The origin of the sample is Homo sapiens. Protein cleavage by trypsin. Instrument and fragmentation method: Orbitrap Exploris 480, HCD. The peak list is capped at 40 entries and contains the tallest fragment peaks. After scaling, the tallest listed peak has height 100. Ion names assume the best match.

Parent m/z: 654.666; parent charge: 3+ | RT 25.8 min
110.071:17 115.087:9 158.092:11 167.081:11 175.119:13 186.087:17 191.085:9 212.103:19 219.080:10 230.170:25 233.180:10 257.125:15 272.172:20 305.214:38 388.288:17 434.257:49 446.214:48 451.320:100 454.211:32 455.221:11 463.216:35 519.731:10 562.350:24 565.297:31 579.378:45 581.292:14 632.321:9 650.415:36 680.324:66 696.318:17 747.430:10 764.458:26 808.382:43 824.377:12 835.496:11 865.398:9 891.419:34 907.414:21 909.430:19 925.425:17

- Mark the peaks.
  - y1, 451.320
- y2, 579.378
- y3, 650.415
- y4, 764.458
- y5, 835.496
- b1, 434.257
- b2, 565.297
- b3, 680.324
- b4, 808.382
- b5, 909.430
- y2-NH3, 562.350
- y4-NH3, 747.430
- b5-H2O, 891.419
- AN-CO internal, 158.092
- AN internal, 186.087
- M[Oxidation]A-CO internal, 191.085
- M[Oxidation]A internal, 219.080
- AAN internal, 257.125
- cleaved tag, 305.214

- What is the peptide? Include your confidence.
  [TMTpro]-EMDQTM[Oxidation]AANAQK[TMTpro], 85%; [TMTpro]-EM[Oxidation]DQTMAANAQK[TMTpro], 10%
The doubt is over which residue is modified.